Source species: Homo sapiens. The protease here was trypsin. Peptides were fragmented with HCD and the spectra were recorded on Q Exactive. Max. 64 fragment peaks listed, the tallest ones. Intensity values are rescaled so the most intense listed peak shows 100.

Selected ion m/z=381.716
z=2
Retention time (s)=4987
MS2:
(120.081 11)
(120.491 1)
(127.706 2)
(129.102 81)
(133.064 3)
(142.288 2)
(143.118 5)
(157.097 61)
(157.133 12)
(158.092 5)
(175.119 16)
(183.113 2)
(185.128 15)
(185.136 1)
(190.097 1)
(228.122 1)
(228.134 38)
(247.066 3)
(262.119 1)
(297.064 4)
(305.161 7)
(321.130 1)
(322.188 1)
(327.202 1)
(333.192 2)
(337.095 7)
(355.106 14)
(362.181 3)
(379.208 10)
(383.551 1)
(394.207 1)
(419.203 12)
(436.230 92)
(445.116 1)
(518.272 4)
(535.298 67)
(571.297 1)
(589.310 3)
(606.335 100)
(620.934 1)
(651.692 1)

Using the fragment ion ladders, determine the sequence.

The neutral mass calculated from the precursor m/z 381.716 and charge 2+ is 761.417 Da.

y series (read from the C-terminus; start 19.018, water plus a proton):
y1 175.119: +156.101 = R
y2 322.188: +147.069 = F
y3 379.208: +57.020 = G
y4 436.230: +57.022 = G
y5 535.298: +99.068 = V
y6 606.335: +71.037 = A
From the last y ion to the whole peptide (MH+): 156.09 = a gap that may be R, or G + V (this step gives no order)

b ions in order from the N-terminus, measured from a proton (1.007):
b? 157.097: +156.090 = a gap that may be R, or G + V (this step gives no order)
b? 228.134: +71.037 = A
b? 327.202: +99.068 = V

The steps fix (156.090 Da)AVGGFR, where a mass stands for residues that they leave open.

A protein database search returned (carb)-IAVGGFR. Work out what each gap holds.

(carb)-I accounts for the 156.090 gap (calc. 156.090).
Total: 761.418 Da calculated, 761.417 Da from the precursor.

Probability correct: 90%
Peak annotations: {"120.081": "immonium F", "129.102": "a1", "157.097": "b1", "158.092": "y1-NH3", "175.119": "y1", "228.134": "b2", "262.119": "internal GGF", "305.161": "y2-NH3", "322.188": "y2", "327.202": "b3", "362.181": "y3-NH3", "379.208": "y3", "419.203": "y4-NH3", "436.230": "y4", "518.272": "y5-NH3", "535.298": "y5", "589.310": "y6-NH3", "606.335": "y6"}